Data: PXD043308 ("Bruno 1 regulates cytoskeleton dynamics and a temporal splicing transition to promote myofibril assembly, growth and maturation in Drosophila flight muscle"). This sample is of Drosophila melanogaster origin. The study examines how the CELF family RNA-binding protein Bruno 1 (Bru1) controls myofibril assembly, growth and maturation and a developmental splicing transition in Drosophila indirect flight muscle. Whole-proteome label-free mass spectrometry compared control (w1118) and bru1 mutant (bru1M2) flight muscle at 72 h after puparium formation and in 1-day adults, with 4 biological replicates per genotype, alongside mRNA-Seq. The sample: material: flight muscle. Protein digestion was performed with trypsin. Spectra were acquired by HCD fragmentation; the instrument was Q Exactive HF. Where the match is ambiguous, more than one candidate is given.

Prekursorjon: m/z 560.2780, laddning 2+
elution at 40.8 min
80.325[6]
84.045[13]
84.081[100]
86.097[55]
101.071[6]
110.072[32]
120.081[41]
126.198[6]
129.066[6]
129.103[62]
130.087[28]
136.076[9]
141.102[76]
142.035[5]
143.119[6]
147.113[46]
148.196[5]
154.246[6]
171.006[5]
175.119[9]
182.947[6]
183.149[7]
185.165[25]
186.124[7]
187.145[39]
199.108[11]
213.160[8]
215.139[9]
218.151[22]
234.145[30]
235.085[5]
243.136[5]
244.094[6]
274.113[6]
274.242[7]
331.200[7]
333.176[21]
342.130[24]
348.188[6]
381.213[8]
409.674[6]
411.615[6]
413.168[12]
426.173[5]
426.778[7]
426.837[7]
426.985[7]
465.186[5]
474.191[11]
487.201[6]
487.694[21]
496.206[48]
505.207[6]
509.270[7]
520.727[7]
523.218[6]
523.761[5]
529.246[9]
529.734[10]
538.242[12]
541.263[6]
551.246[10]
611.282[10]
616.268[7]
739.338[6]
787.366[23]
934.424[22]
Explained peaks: 84.045 imm Q-NH3, 84.081 imm K-NH3, 101.071 imm Q, 120.081 imm F, 129.103 y1-H2O, 130.087 y1-NH3, 136.076 imm Y, 147.113 y1, 234.145 y2, 381.213 y3, 509.270 y4, 611.282 b4, 739.338 b5, 787.366 y6, 934.424 y7
Proposed peptides:
- K[Carbamidomethyl]FYDQFSK - very likely
- [Carbamidomethyl]-KFYDQFSK - long shot
Chemical formula: C53H74N12O15 | Share of listed intensity explained: 38% | Cleavages seen: 6 of 7 | Taxon: Drosophila melanogaster